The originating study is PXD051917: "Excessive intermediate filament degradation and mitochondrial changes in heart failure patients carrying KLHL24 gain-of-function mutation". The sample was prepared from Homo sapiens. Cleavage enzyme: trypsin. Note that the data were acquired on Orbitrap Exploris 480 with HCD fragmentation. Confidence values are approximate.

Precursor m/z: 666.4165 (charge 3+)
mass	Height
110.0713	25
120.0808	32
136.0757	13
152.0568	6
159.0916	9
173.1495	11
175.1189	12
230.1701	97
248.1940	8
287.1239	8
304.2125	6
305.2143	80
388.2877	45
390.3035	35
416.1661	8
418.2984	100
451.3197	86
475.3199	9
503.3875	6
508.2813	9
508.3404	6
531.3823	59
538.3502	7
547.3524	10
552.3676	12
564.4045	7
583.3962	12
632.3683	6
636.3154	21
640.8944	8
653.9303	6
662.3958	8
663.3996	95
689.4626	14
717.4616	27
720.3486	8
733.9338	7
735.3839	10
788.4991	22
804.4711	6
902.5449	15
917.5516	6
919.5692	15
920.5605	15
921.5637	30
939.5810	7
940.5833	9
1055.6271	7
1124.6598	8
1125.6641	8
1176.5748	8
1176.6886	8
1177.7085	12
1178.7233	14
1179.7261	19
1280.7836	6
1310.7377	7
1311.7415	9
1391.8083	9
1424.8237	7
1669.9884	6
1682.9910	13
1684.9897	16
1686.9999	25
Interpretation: (tmtpro)-LLWANK(tmtpro)PDK(tmtpro)
Certainty: very high
Not ruled out: -
Modified residues: a TMTpro tag on the N-terminus, a TMTpro tag on K6 and a TMTpro tag on K9 | Calculated monoisotopic mass: 1996.2291 Da | Precursor mass error: -0.7 ppm | Explained intensity: 47% | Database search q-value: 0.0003 | Protein: Sorting nexin-1 (SNX1, Q13596) | Precursor neutral mass: 1996.228 Da
Ion assignments: 451.3197 y1, 663.3996 y3, 1280.7836 y6, 640.8944 y6++, 733.9338 y7++, 418.2984 b1, 531.3823 b2, 717.4616 b3, 788.4991 b4, 902.5449 b5, 390.3035 a1, 503.3875 a2, 689.4626 a3, 804.4711 int. WANK(tmtpro), 159.0916 imm. W, 305.2143 tag ion